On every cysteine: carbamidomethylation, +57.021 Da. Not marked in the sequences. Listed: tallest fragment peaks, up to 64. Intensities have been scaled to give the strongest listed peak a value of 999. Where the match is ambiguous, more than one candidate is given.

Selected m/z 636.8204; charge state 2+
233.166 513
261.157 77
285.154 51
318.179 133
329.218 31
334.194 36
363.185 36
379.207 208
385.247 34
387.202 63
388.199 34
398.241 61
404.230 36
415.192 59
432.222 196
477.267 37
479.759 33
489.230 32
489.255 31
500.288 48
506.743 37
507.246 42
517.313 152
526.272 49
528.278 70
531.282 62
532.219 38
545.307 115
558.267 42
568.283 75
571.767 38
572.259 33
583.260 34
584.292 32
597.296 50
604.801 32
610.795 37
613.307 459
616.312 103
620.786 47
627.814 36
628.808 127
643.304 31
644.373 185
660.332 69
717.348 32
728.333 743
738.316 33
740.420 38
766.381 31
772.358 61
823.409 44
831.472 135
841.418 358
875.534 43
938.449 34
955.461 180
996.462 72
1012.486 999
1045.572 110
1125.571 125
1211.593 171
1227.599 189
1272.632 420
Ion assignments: 379.21 y3, 526.27 y4, 613.31 y5, 728.33 y6, 841.42 y7, 955.46 y8, 1012.49 y9, 506.74 y9^2+, 1125.57 y10, 261.16 b2, 318.18 b3, 432.22 b4, 545.31 b5, 660.33 b6, 823.41 y7-H2O, 415.19 b4-NH3, 528.28 b5-NH3, 643.30 b6-NH3, 233.17 a2, 404.23 a4, 517.31 a5, 627.81 precursor-H2O^2+, 1272.63 precursor, 285.15 internal-IGN, 398.24 internal-IGNL, 507.25 y9^2+ M+1
Best match: FIGNLDSFGFR
Probability correct: 99%
Elemental formula: C60H85N15O16 | Monoisotopic mass: 1271.6299 Da | Bonds covered: 8 of 10 | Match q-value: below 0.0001 | Order not fixed by the main ion series: G9-R11

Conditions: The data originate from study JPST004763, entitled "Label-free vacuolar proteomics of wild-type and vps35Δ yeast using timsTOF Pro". The sample originates from Saccharomyces cerevisiae. Conditions of this sample: strain: BY4741; material: isolated vacuoles; genotype: vps35 deletion; time: stationary phase. Cleavage enzyme: trypsin. Acquisition instrument: timsTOF Pro.